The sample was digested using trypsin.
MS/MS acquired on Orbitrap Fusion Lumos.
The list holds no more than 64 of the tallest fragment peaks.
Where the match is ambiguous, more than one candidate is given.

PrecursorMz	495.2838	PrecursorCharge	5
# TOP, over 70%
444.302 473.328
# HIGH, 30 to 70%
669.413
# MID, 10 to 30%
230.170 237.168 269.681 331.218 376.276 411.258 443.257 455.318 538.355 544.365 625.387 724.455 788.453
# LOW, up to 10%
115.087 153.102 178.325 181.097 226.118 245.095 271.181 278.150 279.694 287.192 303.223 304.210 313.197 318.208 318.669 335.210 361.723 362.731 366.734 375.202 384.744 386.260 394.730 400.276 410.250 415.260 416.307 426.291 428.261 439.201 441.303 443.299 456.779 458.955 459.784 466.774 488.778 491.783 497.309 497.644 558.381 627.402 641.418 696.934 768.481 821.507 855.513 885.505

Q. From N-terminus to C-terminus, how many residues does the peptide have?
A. The peptide is 16 residues long.

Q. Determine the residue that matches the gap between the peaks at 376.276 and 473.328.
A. The step is 97.052; proline (P) has residue mass 97.053 and matches it.

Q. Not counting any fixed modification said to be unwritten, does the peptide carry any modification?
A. Yes. Present: a TMT 6/10/11-plex tag on the N-terminus, a TMT 6/10/11-plex tag on K8, phosphorylation on T9, oxidation on M13 and a TMT 6/10/11-plex tag on K16.

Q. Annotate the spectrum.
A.
- 376.28: y1 +K(+229.16)
- 473.33: y2 +P
- 237.17: y2^2+
- 544.37: y3 +A
- 788.45: y5 +PM(+15.99)
- 394.73: y5^2+
- 885.51: y6 +P
- 443.26: y6^2+
- 491.78: y7^2+ +P
- 331.22: b1 +(+229.16)-T
- 444.30: b2 +L
- 669.41: b4 +PQ
- 768.48: b5 +V
- 855.51: b6 +S
- 455.32: y2-18
- 627.40: y4-64
- 724.46: y5-64
- 362.73: y5-64^2+
- 821.51: y6-64
- 411.26: y6-64^2+
- 459.78: y7-64^2+
- 426.29: b2-18
- 696.93: b9-98^2+
- 303.22: a1
- 416.31: a2
- 641.42: a4
- 226.12: internal PQ
- 245.10: internal PM(+15.99)
- 439.20: internal PPPM(+15.99)
- 230.17: intact tag

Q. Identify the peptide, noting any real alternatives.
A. (+229.16)-TLPQVSPK(+229.16)T(+79.97)PPPM(+15.99)APK(+229.16) (95%)

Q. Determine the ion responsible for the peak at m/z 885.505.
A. Ion: y6. m/z: 885.505. Corresponds to the last 6 residues (PPMAPK), charge 1+.

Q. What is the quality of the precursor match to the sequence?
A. The theoretical value, m/z 495.2839, yields a relative error of -0.2 ppm.